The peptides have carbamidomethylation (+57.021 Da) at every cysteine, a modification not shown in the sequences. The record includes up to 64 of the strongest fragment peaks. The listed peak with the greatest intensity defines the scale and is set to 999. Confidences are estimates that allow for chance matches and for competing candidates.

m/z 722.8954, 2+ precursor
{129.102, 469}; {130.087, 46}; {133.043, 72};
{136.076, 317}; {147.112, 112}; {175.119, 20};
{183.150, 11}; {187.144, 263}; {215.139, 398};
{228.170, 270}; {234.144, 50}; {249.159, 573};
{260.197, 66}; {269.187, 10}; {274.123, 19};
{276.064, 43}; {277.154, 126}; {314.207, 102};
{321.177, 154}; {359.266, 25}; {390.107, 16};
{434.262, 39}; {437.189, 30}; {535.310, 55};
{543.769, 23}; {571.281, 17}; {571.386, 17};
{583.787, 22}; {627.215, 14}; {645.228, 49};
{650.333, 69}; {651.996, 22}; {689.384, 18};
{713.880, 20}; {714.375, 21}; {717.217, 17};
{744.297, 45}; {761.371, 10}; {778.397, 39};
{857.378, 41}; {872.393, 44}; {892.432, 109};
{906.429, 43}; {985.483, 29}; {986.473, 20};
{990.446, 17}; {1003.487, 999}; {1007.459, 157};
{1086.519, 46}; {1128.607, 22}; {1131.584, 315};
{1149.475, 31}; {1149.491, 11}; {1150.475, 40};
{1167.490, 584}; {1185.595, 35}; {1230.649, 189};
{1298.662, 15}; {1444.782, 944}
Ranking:
* TIVKPGCSQDVLK, probability 0.99
PTMs: only the fixed ones | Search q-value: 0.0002 | Precursor neutral mass: 1443.776 Da
Assigned peaks:
y_9+: 1003.487
precursor+: 1444.782
y_1-H2O+: 129.102
b_2+: 215.139
y_10+: 1131.584
a_2+: 187.144
y_11+: 1230.649
y_1+: 147.112
b_3+: 314.207
imm(C(cam)): 133.043
y_2+: 260.197
int. PGCSQD: 645.228
y_1-NH3+: 130.087
b_10+: 1086.519
y_8+: 906.429
b_11+: 1185.595
y_9-H2O+: 985.483
y_3+: 359.266
b_10++: 543.769
precursor-NH3++: 714.375
precursor-H2O++: 713.880
y_6+: 689.384
b_12+: 1298.662

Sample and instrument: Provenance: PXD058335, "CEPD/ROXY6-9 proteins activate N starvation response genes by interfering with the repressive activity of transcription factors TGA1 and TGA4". Derived from Arabidopsis thaliana. Sample details: strain: Col-0; material: root; treatment: biotin 150 µM, 1 h; extract: streptavidin pull-down of biotinylated proteins. Proteolytic enzyme: trypsin. The experiment used Q Exactive HF as its mass spectrometer. Fragment peaks have been charge-reduced to 1+ wherever their charge could be determined.